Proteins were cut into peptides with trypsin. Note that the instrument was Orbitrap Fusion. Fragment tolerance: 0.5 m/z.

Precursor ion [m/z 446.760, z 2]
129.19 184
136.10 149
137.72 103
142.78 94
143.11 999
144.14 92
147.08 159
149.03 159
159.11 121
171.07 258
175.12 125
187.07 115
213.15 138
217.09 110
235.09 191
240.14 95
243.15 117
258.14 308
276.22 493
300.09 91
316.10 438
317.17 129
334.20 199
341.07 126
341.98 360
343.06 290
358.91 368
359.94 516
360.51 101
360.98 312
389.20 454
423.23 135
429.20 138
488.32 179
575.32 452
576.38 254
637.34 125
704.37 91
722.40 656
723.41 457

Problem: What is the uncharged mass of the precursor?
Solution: 891.505 Da, calculated as (m/z − 1.00728) × 2.

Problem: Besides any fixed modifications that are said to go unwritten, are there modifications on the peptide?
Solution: No modification to report.

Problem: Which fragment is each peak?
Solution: y1-18 = 129.19, a2 = 143.11, y1 = 147.08, b2 = 171.07, y2-18 = 258.14, y2 = 276.22, b3-18 = 300.09, y3 = 389.20, y4 = 488.32, y5 = 575.32, y6-18 = 704.37, y6 = 722.40

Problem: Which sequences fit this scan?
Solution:
  AVFSVLEK [confident]